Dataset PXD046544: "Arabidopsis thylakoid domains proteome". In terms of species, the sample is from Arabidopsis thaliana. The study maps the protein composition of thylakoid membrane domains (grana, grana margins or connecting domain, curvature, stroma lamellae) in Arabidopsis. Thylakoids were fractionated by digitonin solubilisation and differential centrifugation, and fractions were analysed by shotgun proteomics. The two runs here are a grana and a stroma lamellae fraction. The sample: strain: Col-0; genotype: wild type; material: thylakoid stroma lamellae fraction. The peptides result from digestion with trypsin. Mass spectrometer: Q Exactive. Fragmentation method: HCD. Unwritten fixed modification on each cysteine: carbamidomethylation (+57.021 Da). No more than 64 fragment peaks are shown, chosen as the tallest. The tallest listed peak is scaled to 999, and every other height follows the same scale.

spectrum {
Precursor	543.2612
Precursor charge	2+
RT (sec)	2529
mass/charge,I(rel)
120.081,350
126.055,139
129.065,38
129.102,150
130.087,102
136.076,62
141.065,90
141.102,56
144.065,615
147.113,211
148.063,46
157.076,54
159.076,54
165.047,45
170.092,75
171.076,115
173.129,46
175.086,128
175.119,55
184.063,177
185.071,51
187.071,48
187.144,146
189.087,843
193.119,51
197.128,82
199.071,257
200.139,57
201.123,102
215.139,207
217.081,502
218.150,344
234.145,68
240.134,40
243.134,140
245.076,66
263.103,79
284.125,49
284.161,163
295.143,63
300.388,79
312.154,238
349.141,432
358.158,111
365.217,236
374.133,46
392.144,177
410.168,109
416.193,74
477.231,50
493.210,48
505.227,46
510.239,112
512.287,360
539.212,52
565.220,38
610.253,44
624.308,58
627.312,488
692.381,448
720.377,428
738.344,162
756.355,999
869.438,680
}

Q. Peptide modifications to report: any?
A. No modifications to list.

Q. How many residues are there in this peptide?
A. 9 residues.

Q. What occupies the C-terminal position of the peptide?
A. Lysine, symbol K.

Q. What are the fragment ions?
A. y1 147.11 | y2 218.15 | y3 365.22 | y4 512.29 | y5 627.31 | y6 756.36 | y7 869.44 | b2 217.08 | y1-H2O 129.10 | y1-NH3 130.09 | y2-H2O 200.14 | y2-NH3 201.12 | y6-H2O 738.34 | y8-NH3^2+ 477.23 | b2-H2O 199.07 | b3-H2O 312.15 | a2 189.09 | int(TL-CO) 187.14 | int(TL-H2O) 197.13 | int(TL) 215.14 | int(LE) 243.13 | int(ED) 245.08 | int(DF) 263.10 | int(FF) 295.14 | int(LED) 358.16 | int(EDF-H2O) 374.13 | int(EDF) 392.14 | int(DFF) 410.17 | int(LEDF) 505.23 | int(EDFF) 539.21 | F immonium 120.08

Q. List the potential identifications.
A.
- DTLEDFFAK, very strong, 99%

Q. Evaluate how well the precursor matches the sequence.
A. The expected m/z is 543.2611, making the error +0.1 ppm.